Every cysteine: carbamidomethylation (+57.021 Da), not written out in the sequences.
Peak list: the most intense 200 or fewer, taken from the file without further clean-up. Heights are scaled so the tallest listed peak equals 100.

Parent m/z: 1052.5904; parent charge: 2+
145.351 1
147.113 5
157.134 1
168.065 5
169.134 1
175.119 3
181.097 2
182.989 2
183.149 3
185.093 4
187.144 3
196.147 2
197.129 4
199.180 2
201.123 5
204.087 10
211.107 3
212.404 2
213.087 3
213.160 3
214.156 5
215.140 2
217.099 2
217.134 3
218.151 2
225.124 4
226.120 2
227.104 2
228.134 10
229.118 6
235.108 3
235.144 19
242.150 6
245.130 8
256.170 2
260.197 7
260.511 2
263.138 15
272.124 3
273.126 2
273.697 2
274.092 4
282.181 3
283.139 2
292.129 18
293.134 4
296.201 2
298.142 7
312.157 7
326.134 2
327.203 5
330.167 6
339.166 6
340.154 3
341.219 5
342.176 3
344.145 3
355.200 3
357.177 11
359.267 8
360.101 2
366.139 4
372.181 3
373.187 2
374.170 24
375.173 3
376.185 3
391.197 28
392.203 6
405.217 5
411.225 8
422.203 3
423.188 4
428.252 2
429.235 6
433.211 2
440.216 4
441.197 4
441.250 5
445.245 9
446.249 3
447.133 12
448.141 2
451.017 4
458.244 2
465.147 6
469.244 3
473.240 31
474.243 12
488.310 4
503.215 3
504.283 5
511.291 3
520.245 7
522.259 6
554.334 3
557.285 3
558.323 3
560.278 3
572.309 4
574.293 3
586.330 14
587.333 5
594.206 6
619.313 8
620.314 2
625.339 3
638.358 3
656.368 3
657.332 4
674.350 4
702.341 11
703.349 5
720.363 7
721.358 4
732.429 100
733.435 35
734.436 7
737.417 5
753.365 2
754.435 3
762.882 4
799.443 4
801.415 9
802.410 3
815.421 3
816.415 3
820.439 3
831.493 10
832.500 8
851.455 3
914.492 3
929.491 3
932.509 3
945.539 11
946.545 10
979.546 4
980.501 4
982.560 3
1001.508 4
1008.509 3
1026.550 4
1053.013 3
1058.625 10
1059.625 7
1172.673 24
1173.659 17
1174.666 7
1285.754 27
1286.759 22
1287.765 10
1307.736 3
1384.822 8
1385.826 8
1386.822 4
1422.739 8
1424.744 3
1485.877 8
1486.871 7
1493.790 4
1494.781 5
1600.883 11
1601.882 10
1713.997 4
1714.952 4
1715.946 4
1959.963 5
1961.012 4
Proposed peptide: VYQLDTVINLNVPFEVIK
Match confidence: secure, 99%
Mods: none | Molecular formula: C99H158N22O28 | Explained intensity: 63% | Cleavages seen: 15 of 17 | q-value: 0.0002 | Protein match: GTP:AMP phosphotransferase AK3, mitochondrial (AK3, A0A8D1W4U1) | Taxon: Sus scrofa | Neutral mass: 2103.166 Da | Stretches of unproven order: V1-Y2, P13-F14
Identified fragments: 147.113 = y1, 169.134 = VP-CO internal, 197.129 = VP internal, 201.123 = TV internal, 213.160 = VI internal, 214.156 = QL-CO internal, 228.134 = IN internal, 229.118 = LD internal, 235.144 = a2, 242.150 = QL internal, 245.130 = b2-H2O, 260.197 = y2, 263.138 = b2, 292.129 = YQ internal, 293.134 = YQ internal M+1, 312.157 = LDT-H2O internal, 327.203 = VIN internal, 330.167 = LDT internal, 341.219 = INL internal, 342.176 = NLN internal, 357.177 = QLD internal, 359.267 = y3, 374.170 = b3-NH3, 375.173 = b3-NH3 M+1, 376.185 = FEV internal, 391.197 = b3, 392.203 = b3 M+1, 405.217 = YQL internal, 428.252 = TVIN internal, 429.235 = LDTV internal, 458.244 = NVPF internal, 473.240 = VPFE internal, 474.243 = VPFE internal M+1, 488.310 = y4, 504.283 = b4, 520.245 = YQLD internal, 619.313 = b5, 620.314 = b5 M+1, 702.341 = b6-H2O, 703.349 = b6-H2O M+1, 720.363 = b6, 732.429 = y6, 733.435 = y6 M+1, 734.436 = y6 M+2, 801.415 = b7-H2O, 831.493 = y7, 832.500 = y7 M+1, 914.492 = b8-H2O, 932.509 = b8, 945.539 = y8, 946.545 = y8 M+1, 1058.625 = y9, 1059.625 = y9 M+1, 1172.673 = y10, 1285.754 = y11, 1286.759 = y11 M+1, 1287.765 = y11 M+2, 1384.822 = y12, 1385.826 = y12 M+1, 1386.822 = y12 M+2, 1485.877 = y13, 1486.871 = y13 M+1, 1600.883 = y14, 1601.882 = y14 M+1, 1713.997 = y15

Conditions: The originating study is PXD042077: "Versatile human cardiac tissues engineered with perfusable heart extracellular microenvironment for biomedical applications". Organism: Sus scrofa domesticus. Sample details: material: decellularized heart extracellular matrix hydrogel. Enzymatic digestion was performed using trypsin. Precursors were fragmented using HCD; instrument: Q Exactive HF.